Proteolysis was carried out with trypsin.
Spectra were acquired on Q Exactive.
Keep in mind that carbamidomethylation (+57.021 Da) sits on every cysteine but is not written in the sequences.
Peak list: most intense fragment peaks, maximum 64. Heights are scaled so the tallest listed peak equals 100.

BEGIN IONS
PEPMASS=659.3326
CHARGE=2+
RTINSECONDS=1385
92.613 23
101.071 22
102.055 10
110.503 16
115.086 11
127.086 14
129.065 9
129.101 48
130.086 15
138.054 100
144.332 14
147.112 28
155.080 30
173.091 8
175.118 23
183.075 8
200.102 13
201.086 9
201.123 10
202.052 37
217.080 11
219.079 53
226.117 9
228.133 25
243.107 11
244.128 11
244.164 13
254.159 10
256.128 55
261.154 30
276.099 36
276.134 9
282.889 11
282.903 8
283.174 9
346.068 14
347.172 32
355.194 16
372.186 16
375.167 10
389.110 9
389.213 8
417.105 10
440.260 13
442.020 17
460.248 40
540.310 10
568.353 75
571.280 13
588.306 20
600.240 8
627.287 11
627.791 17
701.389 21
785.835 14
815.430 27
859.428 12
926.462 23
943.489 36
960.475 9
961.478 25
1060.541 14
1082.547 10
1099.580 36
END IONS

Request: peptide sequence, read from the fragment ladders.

Charge 2+ and m/z 659.3326 put the neutral mass of the precursor at 1316.651 Da.

y-ion ladder, read starting at the C-terminus, from H2O plus a proton (19.018):
y1 147.112: +128.094 = K
y2 261.154: +114.042 = N
y3 389.213: +128.059 = Q
y4 460.248: +71.035 = A
y5 588.306: +128.058 = Q
y6 701.389: +113.083 = L/I
y7 815.430: +114.041 = N
y8 943.489: +128.059 = Q
y? 1099.580: +156.091 = a gap that may be R, or G + V (this step gives no order)
Going from the last y ion to the whole peptide (MH+): 218.08 = a gap that may be A + M(+15.99), or M + S (this step gives no order)

b series | from N-terminus | start H+ (1.007):
b2 219.079: +218.072 = a gap that may be A + M(+15.99), or M + S (this step gives no order)
b3 276.099: +57.020 = G
b4 375.167: +99.068 = V

Combined: [218.072]GVQNLQAQNK. These steps give only the mass of each gap. Read L as L or I.

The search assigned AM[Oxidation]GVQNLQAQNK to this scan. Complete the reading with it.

218.072 Da is AM[Oxidation], whose residues add up to 218.073.
The whole peptide comes to 1316.651 Da, against 1316.651 measured.

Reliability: 99%
Peaks accounted for: imm(Q) (101.071) | y1-H2O (129.101) | y1-NH3 (130.086) | y1 (147.112) | b2-CH4SO (155.080) | b2 (219.079) | y2-NH3 (244.128) | y2 (261.154) | b3 (276.099) | a4 (347.172) | y3-NH3 (372.186) | b4 (375.167) | y3 (389.213) | y4 (460.248) | y5-NH3 (571.280) | y5 (588.306) | b6-NH3 (600.240) | y6 (701.389) | y7 (815.430) | y8-NH3 (926.462) | y8 (943.489) | y10-NH3 (1082.547) | y10 (1099.580)